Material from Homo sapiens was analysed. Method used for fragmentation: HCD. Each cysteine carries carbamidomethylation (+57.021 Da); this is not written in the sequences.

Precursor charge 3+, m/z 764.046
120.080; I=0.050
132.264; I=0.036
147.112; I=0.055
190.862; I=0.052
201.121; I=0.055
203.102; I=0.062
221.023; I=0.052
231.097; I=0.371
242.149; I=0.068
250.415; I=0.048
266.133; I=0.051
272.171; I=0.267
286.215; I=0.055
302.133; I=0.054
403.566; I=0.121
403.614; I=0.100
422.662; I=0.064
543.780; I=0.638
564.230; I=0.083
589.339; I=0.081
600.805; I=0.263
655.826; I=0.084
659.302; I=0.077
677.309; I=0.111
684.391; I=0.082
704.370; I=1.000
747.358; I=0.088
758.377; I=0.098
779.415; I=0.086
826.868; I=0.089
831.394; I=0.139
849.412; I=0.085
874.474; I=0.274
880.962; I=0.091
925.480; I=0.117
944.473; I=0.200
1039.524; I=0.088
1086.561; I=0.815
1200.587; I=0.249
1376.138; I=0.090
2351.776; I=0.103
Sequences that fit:
  TEAFDIATLQNPDGIN(+0.98)GFLPR [weak]
  TEAFDIATLQNPDGIN(+0.98)GFIPR [weak]
Mass alone cannot separate the I and L versions.
Neutral mass: 2289.116 Da
Fragment annotation for the first candidate: y2 at 272.171, y5 at 589.339, y6 at 704.370, y8 at 874.474, y10 at 1086.561, y10(2+) at 543.780, y11 at 1200.587, y11(2+) at 600.805, b2 at 231.097, b3 at 302.133, b5 at 564.230, b6 at 677.309, b8 at 849.412, y12-H2O(2+) at 655.826, b6-H2O at 659.302, b8-H2O at 831.394, b9-H2O at 944.473, a2 at 203.102, parent-NH3(3+) at 758.377, internal LQ at 242.149, Imm-F at 120.080